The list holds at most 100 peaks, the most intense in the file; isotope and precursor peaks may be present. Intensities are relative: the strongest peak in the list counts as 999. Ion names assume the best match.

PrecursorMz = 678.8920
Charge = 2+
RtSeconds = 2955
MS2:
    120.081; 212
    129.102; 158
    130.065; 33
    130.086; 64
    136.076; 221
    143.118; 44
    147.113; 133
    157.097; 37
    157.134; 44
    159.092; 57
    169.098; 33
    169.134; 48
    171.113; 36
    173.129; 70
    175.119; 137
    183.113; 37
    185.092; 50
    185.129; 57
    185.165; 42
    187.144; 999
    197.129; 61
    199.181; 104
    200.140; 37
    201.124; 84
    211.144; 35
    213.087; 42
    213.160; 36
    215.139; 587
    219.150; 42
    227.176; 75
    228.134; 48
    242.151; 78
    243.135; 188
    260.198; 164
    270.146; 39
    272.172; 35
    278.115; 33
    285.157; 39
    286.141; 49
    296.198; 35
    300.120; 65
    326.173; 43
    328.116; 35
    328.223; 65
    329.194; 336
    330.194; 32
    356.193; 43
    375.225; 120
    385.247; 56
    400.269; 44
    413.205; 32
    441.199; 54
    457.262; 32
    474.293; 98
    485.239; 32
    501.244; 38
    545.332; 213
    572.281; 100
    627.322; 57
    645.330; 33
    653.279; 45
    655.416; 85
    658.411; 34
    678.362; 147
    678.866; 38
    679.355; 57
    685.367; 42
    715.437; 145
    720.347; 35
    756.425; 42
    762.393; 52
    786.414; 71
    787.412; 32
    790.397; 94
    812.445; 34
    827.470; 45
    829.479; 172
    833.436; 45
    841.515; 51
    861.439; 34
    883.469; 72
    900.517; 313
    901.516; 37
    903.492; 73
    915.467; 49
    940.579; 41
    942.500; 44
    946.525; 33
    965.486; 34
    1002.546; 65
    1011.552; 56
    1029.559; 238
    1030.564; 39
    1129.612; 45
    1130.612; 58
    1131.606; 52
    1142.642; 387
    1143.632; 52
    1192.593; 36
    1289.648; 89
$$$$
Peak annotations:
m/z 147.113: y1
m/z 260.198: y2
m/z 375.225: y3
m/z 474.293: y4
m/z 545.332: y5
m/z 658.411: y6
m/z 715.437: y7
m/z 829.479: y8
m/z 900.517: y9
m/z 1029.559: y10
m/z 1142.642: y11
m/z 215.139: b2
m/z 328.223: b3
m/z 457.262: b4
m/z 812.445: b8
m/z 129.102: y1-H2O
m/z 130.086: y1-NH3
m/z 1011.552: y10-H2O
m/z 197.129: b2-H2O
m/z 187.144: a2
m/z 143.118: internal GI-CO
m/z 157.134: internal IA-CO
m/z 171.113: internal GI
m/z 185.129: internal IA
m/z 199.181: internal IL-CO
m/z 227.176: internal IL
m/z 242.151: internal GIA
m/z 243.135: internal LE
m/z 285.157: internal NGI
m/z 286.141: internal AVD
m/z 356.193: internal ANGI
m/z 901.516: y9+i
m/z 1030.564: y10+i
Match: TILEANGIAVDLK, probability 0.99
Error: +2.5 ppm; Matched intensity: 55%; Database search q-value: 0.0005; Order not fixed by the main ion series: T1-I2

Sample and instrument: Enzyme used for proteolysis: trypsin. Source instrument: Orbitrap Fusion Lumos.